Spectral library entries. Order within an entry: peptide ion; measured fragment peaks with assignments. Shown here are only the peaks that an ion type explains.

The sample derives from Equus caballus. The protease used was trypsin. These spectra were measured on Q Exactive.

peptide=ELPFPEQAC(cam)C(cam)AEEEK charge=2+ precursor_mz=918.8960
217.134   999 (int. PF-CO);
1350.532   775 (y(11));
215.139   501 (a(2));
675.770   468 (y(11) 2+);
227.103   405 (int. PE);
245.129   384 (int. PF);
355.162   360 (int. PEQ);
243.135   317 (b(2));
129.103   313 (y(1)-H2O);
996.376   253 (y(8));
199.108   233 (int. PE-CO);
120.081   218 (F immonium);
925.337   200 (y(7));
1124.435   180 (y(9));
765.306   165 (y(6));
147.113   163 (y(1));
258.145   155 (y(2)-H2O)
Estimated confidence: confident

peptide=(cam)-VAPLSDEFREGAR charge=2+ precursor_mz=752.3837
129.103   999 (a(1));
200.140   616 (a(2));
638.819   376 (y(11) 2+);
432.721   199 (y(7) 2+);
175.119   190 (y(1));
228.135   188 (b(2));
1259.608   170 (y(11)-NH3);
1276.632   121 (y(11));
303.178   120 (y(3));
183.150   119 (int. PL-CO);
674.838   107 (y(12) 2+ isotope);
674.338   99 (y(12) 2+);
630.308   72 (y(11)-NH3 2+);
1049.459   67 (y(9)-NH3);
211.145   62 (int. PL);
743.879   52 (p-H2O 2+ isotope);
1330.643   47 (y(12)-NH3);
432.221   47 (y(4));
413.204   47 (int. PLSD);
368.199   47 (y(6) 2+);
112.088   44 (R-NH3 immonium);
864.435   43 (y(7));
743.377   40 (p-H2O 2+);
1348.672   33 (y(12) isotope);
1347.657   31 (y(12));
1162.551   31 (y(10)-NH3);
847.409   29 (y(7)-NH3);
1173.591   27 (a(10));
1329.654   26 (b(12));
735.395   25 (y(6));
102.056   25 (E immonium);
629.814   24 (b(11) 2+);
665.829   24 (y(12)-NH3 2+);
158.093   24 (y(1)-NH3);
1201.585   22 (b(10));
533.752   21 (y(9) 2+);
718.367   20 (y(6)-NH3);
1301.648   20 (a(12));
423.715   20 (y(7)-H2O 2+);
298.177   20 (int. PLS);
490.235   19 (y(8) 2+);
542.248   18 (int. PLSDE);
169.097   17 (int. AP);
1066.495   17 (y(9));
120.081   15 (F immonium);
962.434   15 (y(8)-NH3);
1179.575   15 (y(10));
846.419   14 (y(7)-H2O);
1241.587   13 (b(11)-NH3);
246.157   13 (y(2))
Estimated confidence: probable